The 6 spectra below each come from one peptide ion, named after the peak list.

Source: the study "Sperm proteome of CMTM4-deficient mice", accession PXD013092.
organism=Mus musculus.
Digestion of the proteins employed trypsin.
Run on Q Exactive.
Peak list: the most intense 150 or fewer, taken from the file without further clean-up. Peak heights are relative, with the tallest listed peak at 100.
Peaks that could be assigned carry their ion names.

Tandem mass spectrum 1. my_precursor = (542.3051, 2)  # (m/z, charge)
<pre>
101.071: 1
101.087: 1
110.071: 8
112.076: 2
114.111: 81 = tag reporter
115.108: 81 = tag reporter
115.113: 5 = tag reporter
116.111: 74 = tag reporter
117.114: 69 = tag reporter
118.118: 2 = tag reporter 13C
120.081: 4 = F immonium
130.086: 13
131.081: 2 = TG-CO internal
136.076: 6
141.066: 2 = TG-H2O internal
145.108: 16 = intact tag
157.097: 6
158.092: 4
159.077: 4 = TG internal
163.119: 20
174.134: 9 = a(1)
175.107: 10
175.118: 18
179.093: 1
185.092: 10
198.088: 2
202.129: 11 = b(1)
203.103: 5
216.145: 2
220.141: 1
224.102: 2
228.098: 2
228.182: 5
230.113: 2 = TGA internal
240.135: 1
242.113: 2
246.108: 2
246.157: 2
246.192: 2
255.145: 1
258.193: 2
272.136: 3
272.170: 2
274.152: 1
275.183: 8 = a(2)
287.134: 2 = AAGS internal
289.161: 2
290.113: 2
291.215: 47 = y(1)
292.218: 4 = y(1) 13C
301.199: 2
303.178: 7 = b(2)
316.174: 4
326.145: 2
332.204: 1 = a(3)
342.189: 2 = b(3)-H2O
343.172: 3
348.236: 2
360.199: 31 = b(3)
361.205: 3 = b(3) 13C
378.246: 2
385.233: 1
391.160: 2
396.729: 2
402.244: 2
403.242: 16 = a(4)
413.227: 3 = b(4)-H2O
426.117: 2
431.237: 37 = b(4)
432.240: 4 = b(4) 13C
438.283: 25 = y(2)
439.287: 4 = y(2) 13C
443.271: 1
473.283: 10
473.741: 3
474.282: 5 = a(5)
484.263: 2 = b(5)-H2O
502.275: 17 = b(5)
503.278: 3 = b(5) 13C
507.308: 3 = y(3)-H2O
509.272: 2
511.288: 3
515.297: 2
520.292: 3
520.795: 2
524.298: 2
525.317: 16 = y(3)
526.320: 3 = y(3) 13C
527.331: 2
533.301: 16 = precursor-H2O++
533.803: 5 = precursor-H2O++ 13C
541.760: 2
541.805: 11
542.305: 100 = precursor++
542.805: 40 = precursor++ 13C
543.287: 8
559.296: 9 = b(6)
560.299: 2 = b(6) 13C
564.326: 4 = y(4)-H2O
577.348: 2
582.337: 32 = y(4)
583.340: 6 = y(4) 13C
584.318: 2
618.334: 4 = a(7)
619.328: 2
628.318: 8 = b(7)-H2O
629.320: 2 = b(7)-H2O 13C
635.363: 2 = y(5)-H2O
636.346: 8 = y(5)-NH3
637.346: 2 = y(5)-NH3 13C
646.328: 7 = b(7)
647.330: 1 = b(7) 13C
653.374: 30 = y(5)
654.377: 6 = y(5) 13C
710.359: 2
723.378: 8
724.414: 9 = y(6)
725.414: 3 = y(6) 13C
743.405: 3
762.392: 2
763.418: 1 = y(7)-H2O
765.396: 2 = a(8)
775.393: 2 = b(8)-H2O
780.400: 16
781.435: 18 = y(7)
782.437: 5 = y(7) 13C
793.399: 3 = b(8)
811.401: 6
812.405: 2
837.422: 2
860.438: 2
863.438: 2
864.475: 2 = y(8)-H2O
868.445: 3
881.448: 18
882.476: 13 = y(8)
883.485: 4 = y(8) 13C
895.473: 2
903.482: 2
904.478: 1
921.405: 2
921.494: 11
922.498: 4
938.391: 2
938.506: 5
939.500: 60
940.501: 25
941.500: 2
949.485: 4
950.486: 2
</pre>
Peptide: (+144.10)-GTGAAGSFK(+144.10) - 99%
Calculated monoisotopic mass: 1082.5964 Da | Explained intensity: 70% | Source protein: Histone H1.1 (H1-1, P43275)

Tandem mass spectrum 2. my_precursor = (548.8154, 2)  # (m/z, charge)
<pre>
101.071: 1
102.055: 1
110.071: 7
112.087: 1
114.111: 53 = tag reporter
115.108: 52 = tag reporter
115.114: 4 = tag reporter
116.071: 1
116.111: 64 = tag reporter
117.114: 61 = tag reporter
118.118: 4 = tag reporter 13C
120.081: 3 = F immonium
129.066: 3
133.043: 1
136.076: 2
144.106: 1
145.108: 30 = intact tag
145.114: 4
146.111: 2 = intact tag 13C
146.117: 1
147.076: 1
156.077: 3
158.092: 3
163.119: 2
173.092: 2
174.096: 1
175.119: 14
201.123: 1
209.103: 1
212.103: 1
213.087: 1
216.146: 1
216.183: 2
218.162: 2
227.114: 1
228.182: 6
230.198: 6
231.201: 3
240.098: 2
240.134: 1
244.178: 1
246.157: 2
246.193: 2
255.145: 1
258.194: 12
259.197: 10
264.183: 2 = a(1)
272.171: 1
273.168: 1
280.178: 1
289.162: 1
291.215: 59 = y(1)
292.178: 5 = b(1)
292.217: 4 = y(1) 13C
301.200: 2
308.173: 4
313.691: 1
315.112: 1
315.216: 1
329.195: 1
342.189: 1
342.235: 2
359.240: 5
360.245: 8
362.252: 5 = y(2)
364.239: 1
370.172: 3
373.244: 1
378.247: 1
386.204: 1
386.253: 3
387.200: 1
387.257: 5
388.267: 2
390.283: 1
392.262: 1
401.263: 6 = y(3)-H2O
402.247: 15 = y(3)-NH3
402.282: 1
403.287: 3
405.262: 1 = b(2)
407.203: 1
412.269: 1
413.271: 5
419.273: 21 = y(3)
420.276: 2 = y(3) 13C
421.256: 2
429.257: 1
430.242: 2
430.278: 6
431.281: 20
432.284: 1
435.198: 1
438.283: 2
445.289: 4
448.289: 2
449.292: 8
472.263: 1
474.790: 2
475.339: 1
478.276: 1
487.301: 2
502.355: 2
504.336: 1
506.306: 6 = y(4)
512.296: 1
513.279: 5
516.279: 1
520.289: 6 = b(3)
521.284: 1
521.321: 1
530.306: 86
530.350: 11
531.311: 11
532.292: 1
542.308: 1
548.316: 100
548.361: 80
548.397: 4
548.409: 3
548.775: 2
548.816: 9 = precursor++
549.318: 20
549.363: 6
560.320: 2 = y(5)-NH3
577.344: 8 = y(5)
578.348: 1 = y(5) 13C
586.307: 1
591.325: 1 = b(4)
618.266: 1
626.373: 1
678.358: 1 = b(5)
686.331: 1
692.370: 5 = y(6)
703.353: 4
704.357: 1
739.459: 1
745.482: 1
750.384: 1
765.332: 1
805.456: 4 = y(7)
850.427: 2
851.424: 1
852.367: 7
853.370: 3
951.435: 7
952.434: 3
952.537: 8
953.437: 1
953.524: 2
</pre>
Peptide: (+144.10)-FLDASGAK(+144.10) - 99%
Calculated monoisotopic mass: 1095.6168 Da | Explained intensity: 42% | Source protein: eIF5-mimic protein 2 (Bzw1, Q9CQC6)

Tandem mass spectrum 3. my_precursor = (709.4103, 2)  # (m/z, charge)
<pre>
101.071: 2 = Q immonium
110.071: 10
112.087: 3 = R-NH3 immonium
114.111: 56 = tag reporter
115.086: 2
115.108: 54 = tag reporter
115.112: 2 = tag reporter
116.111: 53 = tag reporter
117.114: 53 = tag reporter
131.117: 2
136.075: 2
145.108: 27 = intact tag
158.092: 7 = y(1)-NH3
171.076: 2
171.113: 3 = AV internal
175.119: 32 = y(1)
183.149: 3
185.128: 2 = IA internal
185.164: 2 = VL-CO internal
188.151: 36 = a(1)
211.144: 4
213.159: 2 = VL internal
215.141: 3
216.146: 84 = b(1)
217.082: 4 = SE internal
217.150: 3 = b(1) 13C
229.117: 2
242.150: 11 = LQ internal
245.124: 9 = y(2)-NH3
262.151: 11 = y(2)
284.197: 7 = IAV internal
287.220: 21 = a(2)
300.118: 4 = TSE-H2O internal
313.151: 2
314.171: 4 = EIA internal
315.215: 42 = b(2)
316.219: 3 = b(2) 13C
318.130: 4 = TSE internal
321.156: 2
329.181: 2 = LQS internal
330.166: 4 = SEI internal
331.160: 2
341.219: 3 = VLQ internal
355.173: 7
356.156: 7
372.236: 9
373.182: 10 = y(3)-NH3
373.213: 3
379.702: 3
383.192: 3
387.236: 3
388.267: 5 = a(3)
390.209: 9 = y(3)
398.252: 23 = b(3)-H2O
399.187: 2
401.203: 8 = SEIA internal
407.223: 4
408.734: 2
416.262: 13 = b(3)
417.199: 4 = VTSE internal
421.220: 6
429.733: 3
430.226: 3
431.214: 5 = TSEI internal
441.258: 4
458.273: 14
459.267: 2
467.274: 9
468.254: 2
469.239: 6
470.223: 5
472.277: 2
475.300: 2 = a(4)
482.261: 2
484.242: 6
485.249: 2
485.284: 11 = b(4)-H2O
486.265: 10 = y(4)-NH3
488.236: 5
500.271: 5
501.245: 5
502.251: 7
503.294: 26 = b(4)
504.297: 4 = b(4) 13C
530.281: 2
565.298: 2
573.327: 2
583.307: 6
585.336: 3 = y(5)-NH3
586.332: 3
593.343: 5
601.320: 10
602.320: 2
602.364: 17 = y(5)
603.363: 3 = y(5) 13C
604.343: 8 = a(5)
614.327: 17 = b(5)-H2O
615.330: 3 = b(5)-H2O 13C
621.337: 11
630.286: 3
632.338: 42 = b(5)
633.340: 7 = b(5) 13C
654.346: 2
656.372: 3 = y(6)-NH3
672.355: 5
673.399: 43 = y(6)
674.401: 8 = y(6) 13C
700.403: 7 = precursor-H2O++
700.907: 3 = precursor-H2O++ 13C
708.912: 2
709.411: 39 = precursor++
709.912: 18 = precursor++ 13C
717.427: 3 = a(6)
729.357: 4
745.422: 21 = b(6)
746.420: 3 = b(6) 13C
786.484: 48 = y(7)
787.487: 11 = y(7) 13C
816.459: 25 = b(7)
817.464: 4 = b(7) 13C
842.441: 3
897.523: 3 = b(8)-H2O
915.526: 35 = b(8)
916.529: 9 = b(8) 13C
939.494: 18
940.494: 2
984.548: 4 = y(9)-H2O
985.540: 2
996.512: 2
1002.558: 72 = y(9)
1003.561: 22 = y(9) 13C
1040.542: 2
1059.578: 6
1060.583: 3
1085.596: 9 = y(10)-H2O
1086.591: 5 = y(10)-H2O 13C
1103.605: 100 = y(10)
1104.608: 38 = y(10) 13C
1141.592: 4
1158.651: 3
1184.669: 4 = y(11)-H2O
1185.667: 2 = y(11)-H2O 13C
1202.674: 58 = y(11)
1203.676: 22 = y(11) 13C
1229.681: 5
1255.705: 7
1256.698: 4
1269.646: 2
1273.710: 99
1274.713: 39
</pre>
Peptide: (+144.10)-AVTSEIAVLQSR - 99%
Calculated monoisotopic mass: 1416.8058 Da | Explained intensity: 77% | Source protein: Dolichyl-diphosphooligosaccharide--protein glycosyltransferase subunit 1 (Rpn1, Q91YQ5)

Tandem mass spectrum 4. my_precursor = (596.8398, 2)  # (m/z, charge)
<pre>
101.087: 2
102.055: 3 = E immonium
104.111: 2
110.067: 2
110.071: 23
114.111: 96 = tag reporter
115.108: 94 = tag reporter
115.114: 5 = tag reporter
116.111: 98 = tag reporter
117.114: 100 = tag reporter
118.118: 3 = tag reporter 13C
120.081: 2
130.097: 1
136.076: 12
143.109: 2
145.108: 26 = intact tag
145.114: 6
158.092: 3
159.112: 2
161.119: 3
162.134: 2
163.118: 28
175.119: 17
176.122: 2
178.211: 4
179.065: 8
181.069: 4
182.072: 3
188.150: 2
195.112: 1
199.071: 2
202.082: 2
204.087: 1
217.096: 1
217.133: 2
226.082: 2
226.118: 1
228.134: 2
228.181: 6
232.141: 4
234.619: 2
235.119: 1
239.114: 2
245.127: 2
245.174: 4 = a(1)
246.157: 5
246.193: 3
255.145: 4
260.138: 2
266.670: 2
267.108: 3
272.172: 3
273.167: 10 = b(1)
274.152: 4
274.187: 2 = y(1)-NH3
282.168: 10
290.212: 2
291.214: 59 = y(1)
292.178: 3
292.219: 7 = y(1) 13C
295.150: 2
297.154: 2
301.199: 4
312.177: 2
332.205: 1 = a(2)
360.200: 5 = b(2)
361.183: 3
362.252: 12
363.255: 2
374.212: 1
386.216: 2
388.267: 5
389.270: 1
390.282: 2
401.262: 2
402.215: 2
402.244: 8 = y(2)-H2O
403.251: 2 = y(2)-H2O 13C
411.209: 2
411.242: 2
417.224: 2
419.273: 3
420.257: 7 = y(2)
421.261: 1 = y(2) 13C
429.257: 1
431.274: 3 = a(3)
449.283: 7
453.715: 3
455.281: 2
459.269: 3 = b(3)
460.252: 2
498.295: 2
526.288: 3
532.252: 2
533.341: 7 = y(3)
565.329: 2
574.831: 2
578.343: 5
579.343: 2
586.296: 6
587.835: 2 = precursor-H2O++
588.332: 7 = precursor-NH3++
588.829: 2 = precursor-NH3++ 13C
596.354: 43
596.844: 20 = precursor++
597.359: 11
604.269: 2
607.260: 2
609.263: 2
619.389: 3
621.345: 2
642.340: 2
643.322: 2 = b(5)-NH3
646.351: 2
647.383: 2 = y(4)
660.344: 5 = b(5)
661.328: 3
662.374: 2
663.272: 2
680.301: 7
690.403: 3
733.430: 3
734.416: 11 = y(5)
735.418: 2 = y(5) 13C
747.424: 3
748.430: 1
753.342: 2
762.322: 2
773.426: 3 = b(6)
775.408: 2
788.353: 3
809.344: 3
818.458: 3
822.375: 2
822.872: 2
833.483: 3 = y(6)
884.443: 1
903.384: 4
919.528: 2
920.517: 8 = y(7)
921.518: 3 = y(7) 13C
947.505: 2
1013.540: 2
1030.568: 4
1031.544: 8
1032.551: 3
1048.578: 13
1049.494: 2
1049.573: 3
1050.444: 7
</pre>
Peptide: (+144.10)-QSVSNLEK(+144.10) - 99%
Calculated monoisotopic mass: 1191.6703 Da | Explained intensity: 58% | Source protein: Myosin-9 (Myh9, Q8VDD5)

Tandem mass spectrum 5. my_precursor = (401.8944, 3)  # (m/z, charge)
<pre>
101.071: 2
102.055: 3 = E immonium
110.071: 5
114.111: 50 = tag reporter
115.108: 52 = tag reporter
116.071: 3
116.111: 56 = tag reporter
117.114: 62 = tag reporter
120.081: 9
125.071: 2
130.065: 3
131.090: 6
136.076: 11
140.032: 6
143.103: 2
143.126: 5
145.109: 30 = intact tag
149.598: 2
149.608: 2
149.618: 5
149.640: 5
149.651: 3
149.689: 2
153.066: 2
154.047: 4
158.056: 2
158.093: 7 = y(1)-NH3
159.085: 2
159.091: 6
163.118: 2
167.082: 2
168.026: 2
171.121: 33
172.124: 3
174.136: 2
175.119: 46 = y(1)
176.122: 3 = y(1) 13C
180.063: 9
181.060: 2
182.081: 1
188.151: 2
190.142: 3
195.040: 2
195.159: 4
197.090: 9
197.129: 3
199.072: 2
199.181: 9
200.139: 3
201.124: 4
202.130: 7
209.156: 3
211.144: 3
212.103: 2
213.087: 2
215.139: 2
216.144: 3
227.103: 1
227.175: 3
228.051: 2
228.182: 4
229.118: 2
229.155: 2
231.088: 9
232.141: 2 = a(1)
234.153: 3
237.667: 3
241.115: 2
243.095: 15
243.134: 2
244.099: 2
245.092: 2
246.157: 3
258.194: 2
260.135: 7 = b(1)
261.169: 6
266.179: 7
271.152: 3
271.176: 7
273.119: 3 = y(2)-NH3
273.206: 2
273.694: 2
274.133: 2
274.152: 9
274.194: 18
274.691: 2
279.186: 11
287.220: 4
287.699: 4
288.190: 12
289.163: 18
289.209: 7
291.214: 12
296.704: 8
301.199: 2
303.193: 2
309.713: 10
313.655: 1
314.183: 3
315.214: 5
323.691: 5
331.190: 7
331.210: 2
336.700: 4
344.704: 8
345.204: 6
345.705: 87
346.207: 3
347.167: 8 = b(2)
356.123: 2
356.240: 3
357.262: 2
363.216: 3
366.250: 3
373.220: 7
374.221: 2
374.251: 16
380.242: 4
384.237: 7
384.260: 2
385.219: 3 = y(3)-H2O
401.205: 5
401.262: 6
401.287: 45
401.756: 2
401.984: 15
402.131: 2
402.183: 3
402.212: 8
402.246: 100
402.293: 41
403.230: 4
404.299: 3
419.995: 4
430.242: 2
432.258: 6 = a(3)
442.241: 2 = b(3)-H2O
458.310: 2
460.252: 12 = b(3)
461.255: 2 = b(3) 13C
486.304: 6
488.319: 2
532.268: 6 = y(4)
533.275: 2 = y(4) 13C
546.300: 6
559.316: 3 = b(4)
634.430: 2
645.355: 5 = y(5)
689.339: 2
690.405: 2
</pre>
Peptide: (+144.10)-DSIVLELDR - 98%
Calculated monoisotopic mass: 1202.6629 Da | Explained intensity: 30% | Source protein: Coatomer subunit epsilon (Cope, O89079)

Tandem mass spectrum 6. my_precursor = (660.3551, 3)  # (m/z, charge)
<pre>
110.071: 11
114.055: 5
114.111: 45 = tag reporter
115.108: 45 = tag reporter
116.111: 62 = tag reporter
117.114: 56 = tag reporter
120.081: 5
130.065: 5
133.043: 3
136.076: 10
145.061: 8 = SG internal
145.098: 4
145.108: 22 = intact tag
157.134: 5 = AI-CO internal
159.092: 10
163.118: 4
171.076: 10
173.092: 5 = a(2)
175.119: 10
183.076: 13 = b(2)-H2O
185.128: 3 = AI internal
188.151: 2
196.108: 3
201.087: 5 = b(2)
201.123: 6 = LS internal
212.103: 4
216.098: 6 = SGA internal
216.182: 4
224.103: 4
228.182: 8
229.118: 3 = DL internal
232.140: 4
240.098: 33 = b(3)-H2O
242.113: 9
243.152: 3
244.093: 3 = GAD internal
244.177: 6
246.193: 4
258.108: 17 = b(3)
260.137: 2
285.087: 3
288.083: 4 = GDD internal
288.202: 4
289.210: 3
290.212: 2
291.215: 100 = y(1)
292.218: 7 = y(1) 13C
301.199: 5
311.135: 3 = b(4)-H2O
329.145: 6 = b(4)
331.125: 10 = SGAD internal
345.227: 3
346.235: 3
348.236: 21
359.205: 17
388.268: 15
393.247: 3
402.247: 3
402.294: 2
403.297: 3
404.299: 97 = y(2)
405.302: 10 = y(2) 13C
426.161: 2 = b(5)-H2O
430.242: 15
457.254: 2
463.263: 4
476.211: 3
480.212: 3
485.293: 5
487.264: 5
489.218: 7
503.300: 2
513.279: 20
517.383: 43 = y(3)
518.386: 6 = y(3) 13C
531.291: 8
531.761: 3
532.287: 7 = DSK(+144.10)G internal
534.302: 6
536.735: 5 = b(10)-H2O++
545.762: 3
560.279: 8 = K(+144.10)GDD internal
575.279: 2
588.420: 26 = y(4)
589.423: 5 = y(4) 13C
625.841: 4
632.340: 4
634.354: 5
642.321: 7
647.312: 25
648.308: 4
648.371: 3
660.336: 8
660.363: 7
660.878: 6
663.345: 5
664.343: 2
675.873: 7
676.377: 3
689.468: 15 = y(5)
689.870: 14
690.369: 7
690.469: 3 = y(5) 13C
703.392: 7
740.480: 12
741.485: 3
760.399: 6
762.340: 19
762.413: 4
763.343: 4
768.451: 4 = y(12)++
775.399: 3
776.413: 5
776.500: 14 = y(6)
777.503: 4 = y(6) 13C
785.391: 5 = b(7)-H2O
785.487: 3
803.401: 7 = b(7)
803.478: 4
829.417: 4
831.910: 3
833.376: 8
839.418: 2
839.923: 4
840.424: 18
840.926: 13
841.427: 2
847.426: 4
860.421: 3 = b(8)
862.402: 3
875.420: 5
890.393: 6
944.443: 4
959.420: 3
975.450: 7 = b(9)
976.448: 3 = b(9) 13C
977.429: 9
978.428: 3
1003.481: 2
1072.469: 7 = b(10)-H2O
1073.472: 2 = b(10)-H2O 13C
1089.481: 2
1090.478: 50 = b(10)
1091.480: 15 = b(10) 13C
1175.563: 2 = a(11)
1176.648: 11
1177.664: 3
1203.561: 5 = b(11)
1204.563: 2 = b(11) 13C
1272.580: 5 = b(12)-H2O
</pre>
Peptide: (+42.01)-ASGADSK(+144.10)GDDLSTAILK(+144.10) - 99%
Calculated monoisotopic mass: 1978.0462 Da | Explained intensity: 58% | Source protein: Transitional endoplasmic reticulum ATPase (Vcp, Q01853)